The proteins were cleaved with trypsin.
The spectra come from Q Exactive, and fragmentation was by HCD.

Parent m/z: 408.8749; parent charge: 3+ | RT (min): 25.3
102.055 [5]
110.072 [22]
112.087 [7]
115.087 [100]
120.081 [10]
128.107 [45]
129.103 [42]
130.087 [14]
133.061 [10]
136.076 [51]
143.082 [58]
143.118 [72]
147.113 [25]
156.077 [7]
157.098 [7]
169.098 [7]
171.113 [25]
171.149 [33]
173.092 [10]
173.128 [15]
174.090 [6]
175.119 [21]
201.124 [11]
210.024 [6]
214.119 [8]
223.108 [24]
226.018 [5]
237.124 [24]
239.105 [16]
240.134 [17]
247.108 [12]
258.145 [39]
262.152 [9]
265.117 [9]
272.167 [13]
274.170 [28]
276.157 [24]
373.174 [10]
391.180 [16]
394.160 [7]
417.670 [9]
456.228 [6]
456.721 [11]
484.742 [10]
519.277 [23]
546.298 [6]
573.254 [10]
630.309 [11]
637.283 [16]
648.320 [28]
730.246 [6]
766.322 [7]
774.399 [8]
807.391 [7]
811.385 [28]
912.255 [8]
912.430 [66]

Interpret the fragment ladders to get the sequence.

For precursor m/z 408.8749 and charge 3+: neutral mass 1223.603 Da.

y series, read from the C-terminus, starting from water plus a proton (19.018):
y1 147.113: +128.095 = K
y2 276.157: +129.044 = E
y3 391.180: +115.023 = D
y4 519.277: +128.097 = K
y5 648.320: +129.043 = E
y6 811.385: +163.065 = Y
y7 912.430: +101.045 = T
Step from the last y ion to MH+: 312.18 = a stretch of undetermined residues

Beginning at a proton (1.007), read the b ions from the N-terminus:
b2 143.082: +142.075 = tentatively A + A
b3 214.119: +71.037 = A

Between the cleavages of b 214.119 and y 912.430, by the precursor mass: 99.07 = V

These singly charged ions give only part of the sequence: [gap 142.075]AVTYEKDEK.

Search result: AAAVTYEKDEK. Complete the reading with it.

- AA: calculated 142.074, observed 142.075
Its calculated mass is 1223.603 Da, and the precursor gives 1223.603.

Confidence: 0.99
Peak assignments: y1 = 147.113, y2 = 276.157, y3 = 391.180, y4 = 519.277, y5 = 648.320, y6 = 811.385, y7 = 912.430, y7^2 = 456.721, b2 = 143.082, b3 = 214.119, y1-18 = 129.103, y1-17 = 130.087, y2-18 = 258.145, y3-18 = 373.174, y5-18 = 630.309, a2 = 115.087, AV-28 internal = 143.118, AV internal = 171.113, VT-28 internal = 173.128, VT internal = 201.124, TY-28 internal = 237.124, TY-18 internal = 247.108, TY internal = 265.117, TYE internal = 394.160, Imm-E = 102.055, Imm-Y = 136.076